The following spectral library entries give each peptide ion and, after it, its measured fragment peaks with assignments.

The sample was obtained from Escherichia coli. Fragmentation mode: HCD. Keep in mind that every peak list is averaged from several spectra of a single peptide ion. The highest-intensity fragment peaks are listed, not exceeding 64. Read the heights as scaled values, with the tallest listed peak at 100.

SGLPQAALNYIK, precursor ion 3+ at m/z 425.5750
```
[101.072,23] <Imm-Q>
[102.056,15]
[110.072,25]
[115.087,100]
[116.072,34]
[120.081,60]
[129.067,11]
[129.103,72] <y1-H2O>
[130.087,26] <y1-NH3>
[136.076,45] <Imm-Y>
[145.062,9] <b2>
[147.077,11]
[147.113,52] <y1>
[157.134,21]
[169.135,75]
[175.120,15]
[183.150,15]
[185.130,10]
[185.166,13]
[197.130,41]
[198.126,13]
[199.181,16]
[204.136,10]
[211.145,12]
[213.161,18]
[215.141,10]
[217.136,11]
[226.120,92]
[228.135,54]
[242.134,20]
[245.131,12]
[249.161,12]
[250.120,19]
[258.146,20] <b3>
[260.198,32] <y2>
[278.115,24]
[280.130,17]
[294.150,17]
[297.157,30] <int. PQA>
[299.173,19] <int. ALN>
[351.168,11]
[355.199,17] <b4>
[367.200,13]
[368.197,10] <int. PQAA>
[372.226,14]
[393.252,9]
[423.262,24] <y3>
[462.237,14] <int. ALNY>
[483.258,30] <b5>
[500.779,10] <y9-NH3++>
[509.285,12]
[520.278,15] <y4-NH3>
[526.300,14] <a6>
[537.306,55] <y4>
[554.297,37] <b6>
[555.310,12] <b6 M+1>
[589.378,25]
[650.390,65] <y5>
[653.374,30]
[688.442,11]
[721.428,40] <y6>
[724.406,14]
[752.443,13]
[792.464,33] <y7>
```
Certainty: very strong, 99%